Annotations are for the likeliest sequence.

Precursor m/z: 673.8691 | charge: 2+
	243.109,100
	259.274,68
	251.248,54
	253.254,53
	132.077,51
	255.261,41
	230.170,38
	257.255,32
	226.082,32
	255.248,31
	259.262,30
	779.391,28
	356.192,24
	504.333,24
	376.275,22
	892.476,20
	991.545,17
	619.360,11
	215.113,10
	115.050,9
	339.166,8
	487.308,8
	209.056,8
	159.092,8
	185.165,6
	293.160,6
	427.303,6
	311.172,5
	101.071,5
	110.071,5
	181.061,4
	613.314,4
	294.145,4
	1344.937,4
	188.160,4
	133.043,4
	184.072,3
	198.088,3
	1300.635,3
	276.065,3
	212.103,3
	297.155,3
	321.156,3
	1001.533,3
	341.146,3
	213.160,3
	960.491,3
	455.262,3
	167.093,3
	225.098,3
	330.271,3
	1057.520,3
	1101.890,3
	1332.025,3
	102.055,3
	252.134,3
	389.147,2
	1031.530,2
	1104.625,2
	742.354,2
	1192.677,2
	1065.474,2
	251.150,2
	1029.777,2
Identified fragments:
mz,ion
101.071,Imm-Q
133.043,Imm-C(cam)
215.113,a2
225.098,b2-H2O
226.082,b2-NH3
230.170,tag ion
243.109,b2
339.166,b3-NH3
356.192,b3
376.275,y1
389.147,int IC[Carbamidomethyl]D
455.262,b4
487.308,y2-NH3
504.333,y2
619.360,y3
779.391,y4
892.476,y5
991.545,y6
1104.625,y7
Best candidate: NQIVIC[Carbamidomethyl]DQK[TMT6plex]
Confidence: high, 99%
Elemental formula: C54[13C]4H100N15[15N]O18S; Precursor error: +0.7 ppm; Share of listed intensity explained: 42%; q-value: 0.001

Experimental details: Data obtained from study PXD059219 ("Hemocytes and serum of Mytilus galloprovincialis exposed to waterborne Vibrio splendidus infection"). This one is from Mytilus galloprovincialis. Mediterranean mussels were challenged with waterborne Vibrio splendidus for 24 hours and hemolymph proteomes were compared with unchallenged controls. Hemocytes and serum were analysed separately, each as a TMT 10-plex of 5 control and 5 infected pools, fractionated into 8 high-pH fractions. Conditions of this sample: run type: fraction series; material: hemocytes; tmt mix: 5 control and 5 Vibrio splendidus infected pools; fraction: high pH fraction 3. Enzyme: trypsin. Note that the instrument was LTQ Orbitrap Elite.